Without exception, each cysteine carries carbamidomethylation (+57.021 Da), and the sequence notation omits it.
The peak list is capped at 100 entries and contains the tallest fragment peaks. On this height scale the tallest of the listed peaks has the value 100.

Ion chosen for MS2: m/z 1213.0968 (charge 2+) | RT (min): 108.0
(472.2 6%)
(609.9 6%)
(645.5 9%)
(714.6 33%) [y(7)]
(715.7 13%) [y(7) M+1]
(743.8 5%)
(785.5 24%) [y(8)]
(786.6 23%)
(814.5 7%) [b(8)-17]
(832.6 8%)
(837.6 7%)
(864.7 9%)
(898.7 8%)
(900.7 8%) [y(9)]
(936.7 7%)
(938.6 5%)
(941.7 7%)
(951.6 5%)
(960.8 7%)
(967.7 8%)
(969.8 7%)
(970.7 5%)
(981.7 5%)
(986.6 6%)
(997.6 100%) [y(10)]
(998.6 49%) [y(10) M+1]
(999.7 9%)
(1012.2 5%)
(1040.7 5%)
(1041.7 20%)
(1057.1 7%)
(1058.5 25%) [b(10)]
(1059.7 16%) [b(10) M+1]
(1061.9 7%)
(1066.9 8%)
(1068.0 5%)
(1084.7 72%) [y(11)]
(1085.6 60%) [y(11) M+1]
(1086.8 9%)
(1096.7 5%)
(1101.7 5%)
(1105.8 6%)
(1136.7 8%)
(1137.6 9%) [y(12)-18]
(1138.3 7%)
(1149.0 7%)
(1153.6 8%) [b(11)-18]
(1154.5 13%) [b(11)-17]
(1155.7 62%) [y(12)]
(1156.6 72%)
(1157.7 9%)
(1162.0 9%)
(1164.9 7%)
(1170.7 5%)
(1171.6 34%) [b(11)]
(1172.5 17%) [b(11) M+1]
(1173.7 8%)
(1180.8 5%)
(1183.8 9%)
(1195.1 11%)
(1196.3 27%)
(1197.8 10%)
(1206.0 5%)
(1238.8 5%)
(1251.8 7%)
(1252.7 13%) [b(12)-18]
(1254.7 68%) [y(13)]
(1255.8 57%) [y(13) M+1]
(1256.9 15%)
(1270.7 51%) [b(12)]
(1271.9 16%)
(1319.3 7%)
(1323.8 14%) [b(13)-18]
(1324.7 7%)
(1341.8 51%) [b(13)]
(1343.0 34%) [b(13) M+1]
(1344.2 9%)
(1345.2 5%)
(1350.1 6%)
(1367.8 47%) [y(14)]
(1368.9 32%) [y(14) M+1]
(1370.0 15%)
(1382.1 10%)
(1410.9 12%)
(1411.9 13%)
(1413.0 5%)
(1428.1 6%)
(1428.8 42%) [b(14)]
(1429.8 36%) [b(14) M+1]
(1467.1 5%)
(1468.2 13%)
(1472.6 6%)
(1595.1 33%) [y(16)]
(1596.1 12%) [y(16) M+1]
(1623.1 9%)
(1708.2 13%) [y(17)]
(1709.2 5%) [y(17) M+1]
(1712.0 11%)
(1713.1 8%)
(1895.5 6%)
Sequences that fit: {"ADDACGQLQVIVASPDAPTNGLGR": "90%"}
PTMs: only the fixed ones | Chemical formula: C100H165N31O37S | Bonds covered: 10 of 23 | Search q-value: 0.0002 | Source protein: Uncharacterized protein (MXAN_7212, Q1CW98) | Location: 56-79 | Taxon: Myxococcus xanthus | Neutral mass: 2424.179 Da | Order not shown by the fragments: A1-Q7, Q9-V10, P18-R24

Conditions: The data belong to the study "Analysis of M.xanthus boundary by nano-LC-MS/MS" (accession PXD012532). Sample species: Myxococcus xanthus DK 1622. The sample: strain: DK1622; material: colony cells from interaction zone; medium: CTT agar (1.5%); pairing: wild type with wild type (non-boundary); genotype: wild type. Peptides were generated by digestion with trypsin. Instrument used: LTQ Orbitrap Velos. Fragmentation used: CID. Low-resolution MS/MS; allow 0.5 m/z on fragment masses.